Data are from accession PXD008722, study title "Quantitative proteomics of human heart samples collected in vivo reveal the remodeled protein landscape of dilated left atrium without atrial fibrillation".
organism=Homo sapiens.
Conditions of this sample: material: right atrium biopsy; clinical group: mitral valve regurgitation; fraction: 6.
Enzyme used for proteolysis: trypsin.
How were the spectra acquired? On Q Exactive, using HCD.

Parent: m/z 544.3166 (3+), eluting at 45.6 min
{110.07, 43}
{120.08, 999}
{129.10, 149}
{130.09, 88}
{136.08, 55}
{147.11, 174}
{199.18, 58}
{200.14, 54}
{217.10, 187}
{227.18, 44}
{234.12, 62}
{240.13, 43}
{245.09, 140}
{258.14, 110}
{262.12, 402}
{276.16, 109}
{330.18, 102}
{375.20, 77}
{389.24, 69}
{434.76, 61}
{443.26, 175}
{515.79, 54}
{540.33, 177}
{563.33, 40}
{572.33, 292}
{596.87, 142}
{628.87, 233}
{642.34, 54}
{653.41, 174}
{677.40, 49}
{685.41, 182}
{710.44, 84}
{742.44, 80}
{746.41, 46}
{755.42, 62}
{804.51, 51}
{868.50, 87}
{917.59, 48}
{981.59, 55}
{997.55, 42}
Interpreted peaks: Imm-F 120.08, b(2) 262.12, y(9)^2+ 572.33, y(10)^2+ 628.87, y(11)^2+ 685.41, y(9)-CH4SO^2+ 540.33, b(7)^2+ 443.26, y(11)-CH4SO^2+ 653.41, y(1) 147.11, y(1)-H2O 129.10, y(10)-CH4SO^2+ 596.87, b(2)-NH3 245.09, y(2)-H2O 258.14, y(2) 276.16, y(1)-NH3 130.09, b(7)-NH3 868.50, y(12)-CH4SO^2+ 710.44, y(12)^2+ 742.44, b(3) 375.20, y(3) 389.24, a(2) 234.12, b(7)-NH3^2+ 434.76, internal-LI-CO 199.18, y(8)^2+ 515.79, y(6) 746.41, internal-LI 227.18, y(9)-H2O^2+ 563.33
Assignment: FNLILRQPM[+15.9949]ILEK (99%)
Modified residues: oxidation on M9; Formula: C75H127N19O19S; Calculated monoisotopic mass: 1629.9276 Da; Precursor error: +0.2 ppm; Matched intensity: 84%; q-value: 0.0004; Protein: Elongation factor Tu, mitochondrial (TUFM, P49411); Residues: 409-421; Taxon: Homo sapiens; Precursor neutral mass: 1629.928 Da; Residues the ladder does not order: R6-Q7, P8-I10